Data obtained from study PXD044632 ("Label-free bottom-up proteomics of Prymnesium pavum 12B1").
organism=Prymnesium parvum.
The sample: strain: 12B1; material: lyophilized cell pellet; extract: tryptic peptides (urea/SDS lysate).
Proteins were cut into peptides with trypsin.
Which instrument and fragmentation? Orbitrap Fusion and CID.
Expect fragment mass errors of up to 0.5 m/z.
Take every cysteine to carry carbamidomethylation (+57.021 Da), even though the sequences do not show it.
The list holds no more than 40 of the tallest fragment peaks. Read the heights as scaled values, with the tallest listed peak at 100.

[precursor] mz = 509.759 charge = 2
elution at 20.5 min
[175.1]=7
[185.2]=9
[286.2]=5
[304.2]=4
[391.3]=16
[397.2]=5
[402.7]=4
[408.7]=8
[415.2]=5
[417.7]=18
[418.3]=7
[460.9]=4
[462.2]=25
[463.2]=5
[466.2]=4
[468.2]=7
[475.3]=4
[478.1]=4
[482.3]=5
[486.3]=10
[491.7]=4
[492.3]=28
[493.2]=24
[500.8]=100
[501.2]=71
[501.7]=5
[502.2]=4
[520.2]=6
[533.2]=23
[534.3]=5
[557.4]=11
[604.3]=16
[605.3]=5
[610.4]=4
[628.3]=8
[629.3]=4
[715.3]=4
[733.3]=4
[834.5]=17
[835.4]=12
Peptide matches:
#1 LATEAAASER 0.99
Explained intensity: 62% | Bond coverage: 8 of 9 | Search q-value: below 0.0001 | Taxon: Prymnesium parvum | Observed mass: 1017.503 Da | Residues the ladder does not order: L1-A2
Explained peaks: 175.1 (y1), 185.2 (b2), 304.2 (y2), 391.3 (y3), 397.2 (b4-H2O), 408.7 (y8-H2O²⁺), 415.2 (b4), 417.7 (y8²⁺), 462.2 (y4), 463.2 (y4 iso1), 468.2 (b5-H2O), 486.3 (b5), 500.8 (parent-H2O²⁺), 533.2 (y5), 534.3 (y5 iso1), 557.4 (b6), 604.3 (y6), 605.3 (y6 iso1), 610.4 (b7-H2O), 628.3 (b7), 629.3 (b7 iso1), 733.3 (y7), 834.5 (y8)